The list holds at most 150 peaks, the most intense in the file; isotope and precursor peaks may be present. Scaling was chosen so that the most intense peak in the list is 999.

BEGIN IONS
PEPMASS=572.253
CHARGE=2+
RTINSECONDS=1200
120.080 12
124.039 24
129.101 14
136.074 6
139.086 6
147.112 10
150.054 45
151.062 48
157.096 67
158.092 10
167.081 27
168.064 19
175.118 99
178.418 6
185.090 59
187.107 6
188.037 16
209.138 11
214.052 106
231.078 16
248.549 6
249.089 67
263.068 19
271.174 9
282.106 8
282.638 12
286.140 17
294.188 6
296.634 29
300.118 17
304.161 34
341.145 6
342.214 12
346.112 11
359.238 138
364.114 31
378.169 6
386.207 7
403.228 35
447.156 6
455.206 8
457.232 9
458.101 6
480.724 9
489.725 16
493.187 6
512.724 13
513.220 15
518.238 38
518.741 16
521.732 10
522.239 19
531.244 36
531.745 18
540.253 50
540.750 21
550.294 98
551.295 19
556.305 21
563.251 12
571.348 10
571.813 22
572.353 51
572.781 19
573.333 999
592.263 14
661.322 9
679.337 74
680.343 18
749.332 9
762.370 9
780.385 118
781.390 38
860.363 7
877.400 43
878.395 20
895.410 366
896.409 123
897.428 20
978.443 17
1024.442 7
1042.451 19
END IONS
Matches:
- TM(ox)DTEFVER, confident, 99%
Chemical formula: C47H74N12O19S
Calculated mass: 1142.4914 Da
Observed mass: 1142.491 Da
Order taken from the database: none
Annotation: y1 175.12, y2 304.16, y3 403.23, y4 550.29, y5 679.34, y6 780.39, y7 895.41, y8 1042.45, y8 2+ 521.73, b2 249.09, b3 364.11, y1-NH3 158.09, y5-H2O 661.32, y6-H2O 762.37, y7-H2O 877.40, y8-CH4SO 978.44, y8-H2O 1024.44, y8-CH4SO 2+ 489.73, y8-H2O 2+ 512.72, b2-CH4SO 185.09, b2-H2O 231.08, b3-CH4SO 300.12, b4-H2O 447.16, precursor-CH4SO 2+ 540.25, precursor-H2O 2+ 563.25, int. M(ox)D 263.07, int. DTEF 493.19, F immonium 120.08, precursor-CH4SO 2+ isotope 540.75, y4 isotope 551.30, y5 isotope 680.34, y6 isotope 781.39, y7 isotope 896.41

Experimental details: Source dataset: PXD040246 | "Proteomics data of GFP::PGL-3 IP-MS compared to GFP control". The biological source of the sample is Caenorhabditis elegans. Proteins were cut into peptides with trypsin. Instrument: Orbitrap Exploris 480; fragmentation: HCD.